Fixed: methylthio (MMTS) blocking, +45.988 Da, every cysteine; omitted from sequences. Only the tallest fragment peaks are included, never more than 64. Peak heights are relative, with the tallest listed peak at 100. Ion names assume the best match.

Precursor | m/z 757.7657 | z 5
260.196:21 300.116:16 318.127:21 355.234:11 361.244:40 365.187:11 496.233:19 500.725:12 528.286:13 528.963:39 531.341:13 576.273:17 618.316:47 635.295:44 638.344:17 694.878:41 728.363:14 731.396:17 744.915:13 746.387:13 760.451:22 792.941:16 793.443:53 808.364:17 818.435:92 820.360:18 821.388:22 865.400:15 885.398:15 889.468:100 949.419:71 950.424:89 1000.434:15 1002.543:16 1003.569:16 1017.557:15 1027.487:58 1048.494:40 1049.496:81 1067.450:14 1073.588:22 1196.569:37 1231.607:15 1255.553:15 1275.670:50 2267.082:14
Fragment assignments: y2 +LK 260.20, y3 +T 361.24, y5 +AV 531.34, y7 +TQ 760.45, y11 1275.67, y11^2 638.34, y12^2 +I 694.88, y14^2 +PV 792.94, y14^3 528.96, b4 496.23, b7 +PSQ 808.36, b8 +G 865.40, b10 +SD 1067.45, b23^2 1255.55
Top hit: MLNHPSQGSDDAQDEKQGDFPVIEEEKTQAVTLK
Reliability: probable
Modified residues: none; Formula: C160H254N44O60S; Matched intensity: 25%; Cleavages seen: 11 of 33; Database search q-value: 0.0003; Protein: Peptide transporter PTR2 (PTR2, P32901); Residues: 1-34; Residues the ladder does not order: M1-H4, P5-Q7, S9-D10, D11-F20, P21-V22, E24-K27, T28-Q29, A30-V31, L33-K34

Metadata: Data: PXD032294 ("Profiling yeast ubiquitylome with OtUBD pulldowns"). The material is from Saccharomyces cerevisiae. The study tests an affinity resin built from a high-affinity ubiquitin-binding domain (OtUBD) for enriching ubiquitylated proteins from budding yeast lysates. One experiment compares OtUBD resin with a control resin under native and denaturing lysis. A second compares OtUBD-enriched ubiquitylomes of wild-type yeast with E3 ligase deletion strains (bre1Δ, pib1Δ) by label-free quantitation. The sample: material: whole cell lysate, affinity pulldown eluate; medium: YPD; time: mid-exponential phase. Protease for the digest: trypsin. Tandem mass spectra were obtained on Q Exactive.